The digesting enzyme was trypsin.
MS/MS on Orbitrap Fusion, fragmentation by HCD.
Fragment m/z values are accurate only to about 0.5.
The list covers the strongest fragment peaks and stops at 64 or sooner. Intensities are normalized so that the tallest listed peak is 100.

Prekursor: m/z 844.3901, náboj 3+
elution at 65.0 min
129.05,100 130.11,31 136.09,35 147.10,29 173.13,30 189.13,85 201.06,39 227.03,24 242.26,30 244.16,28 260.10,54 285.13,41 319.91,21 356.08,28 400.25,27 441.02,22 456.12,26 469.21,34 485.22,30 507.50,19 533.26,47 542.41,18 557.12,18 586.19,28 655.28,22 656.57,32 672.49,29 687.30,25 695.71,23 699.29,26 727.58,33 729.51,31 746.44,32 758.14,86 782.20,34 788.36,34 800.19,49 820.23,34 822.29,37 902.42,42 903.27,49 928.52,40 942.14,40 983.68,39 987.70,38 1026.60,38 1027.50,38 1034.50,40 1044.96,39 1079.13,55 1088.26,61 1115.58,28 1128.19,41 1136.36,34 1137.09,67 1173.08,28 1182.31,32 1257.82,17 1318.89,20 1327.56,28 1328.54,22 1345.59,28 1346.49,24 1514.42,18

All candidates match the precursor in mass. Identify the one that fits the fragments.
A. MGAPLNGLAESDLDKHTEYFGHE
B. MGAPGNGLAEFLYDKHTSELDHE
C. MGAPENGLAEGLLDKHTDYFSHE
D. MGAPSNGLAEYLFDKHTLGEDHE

The peptide is MGAPSNGLAEYLFDKHTLGEDHE (D).

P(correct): 99%
Interpreted peaks:
mz,ion
136.09,Imm-Y
189.13,b2
260.10,b3
285.13,y2
400.25,y3
469.21,y8 2+
533.26,y9 2+
586.19,y5
655.28,y11-H2O 2+
699.29,y6
758.14,y20 3+
902.42,y15 2+
928.52,b10
987.70,y17 2+
1044.96,y18 2+
1088.26,y19 2+
1136.36,y20 2+
1327.56,y11
1328.54,y11 iso1